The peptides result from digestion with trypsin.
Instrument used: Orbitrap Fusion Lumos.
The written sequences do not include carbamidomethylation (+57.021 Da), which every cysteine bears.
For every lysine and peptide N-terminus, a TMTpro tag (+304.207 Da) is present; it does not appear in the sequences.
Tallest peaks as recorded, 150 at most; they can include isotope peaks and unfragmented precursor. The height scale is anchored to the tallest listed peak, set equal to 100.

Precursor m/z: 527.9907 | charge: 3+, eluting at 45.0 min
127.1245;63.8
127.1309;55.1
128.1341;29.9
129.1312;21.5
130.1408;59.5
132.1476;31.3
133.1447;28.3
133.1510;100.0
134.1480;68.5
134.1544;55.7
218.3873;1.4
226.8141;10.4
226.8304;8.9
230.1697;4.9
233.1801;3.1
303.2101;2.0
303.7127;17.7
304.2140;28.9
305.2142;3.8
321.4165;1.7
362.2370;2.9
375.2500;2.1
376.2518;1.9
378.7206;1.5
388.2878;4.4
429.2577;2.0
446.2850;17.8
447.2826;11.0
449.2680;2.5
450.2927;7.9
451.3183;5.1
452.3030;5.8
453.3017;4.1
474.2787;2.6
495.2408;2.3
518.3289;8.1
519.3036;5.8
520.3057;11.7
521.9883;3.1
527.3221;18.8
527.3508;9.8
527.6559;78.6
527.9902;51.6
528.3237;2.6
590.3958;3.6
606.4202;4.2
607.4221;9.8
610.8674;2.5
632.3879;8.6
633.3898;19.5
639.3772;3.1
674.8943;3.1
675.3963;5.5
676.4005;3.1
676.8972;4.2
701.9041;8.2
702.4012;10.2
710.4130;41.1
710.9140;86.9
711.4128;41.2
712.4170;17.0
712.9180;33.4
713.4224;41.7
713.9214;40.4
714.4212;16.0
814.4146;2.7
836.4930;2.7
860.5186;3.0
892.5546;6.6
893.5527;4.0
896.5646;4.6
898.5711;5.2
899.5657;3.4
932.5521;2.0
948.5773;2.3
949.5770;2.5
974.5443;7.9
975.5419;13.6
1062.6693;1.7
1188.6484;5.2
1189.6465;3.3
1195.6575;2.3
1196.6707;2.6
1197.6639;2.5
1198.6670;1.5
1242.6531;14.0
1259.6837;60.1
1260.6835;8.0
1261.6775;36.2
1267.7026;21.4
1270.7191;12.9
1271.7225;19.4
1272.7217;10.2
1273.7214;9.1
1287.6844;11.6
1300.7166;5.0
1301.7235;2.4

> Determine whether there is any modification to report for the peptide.
Modifications to report: none.

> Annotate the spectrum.
tag reporter = 133.1510, tag reporter = 134.1480, tag reporter = 127.1245, tag reporter = 130.1408, tag reporter = 134.1544, tag reporter = 127.1309, precursor+++ = 527.9902, tag reporter = 132.1476, tag reporter = 128.1341, y2++ = 304.2140, tag reporter = 133.1447, tag reporter = 129.1312, b4 = 633.3898, b7 = 975.5419, b3 = 520.3057, y2 = 607.4221, whole tag = 305.2142, y2-NH3 = 590.3958, precursor-H2O+++ = 521.9883, b6 = 860.5186, b1 = 362.2370, y4 = 836.4930, precursor+++ M+1 = 528.3237, y8++ = 610.8674, y5 = 949.5770, b2 = 449.2680, y5-NH3 = 932.5521, y6 = 1062.6693

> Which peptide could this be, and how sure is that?
GSALINDKR
Confidence in the match: 99%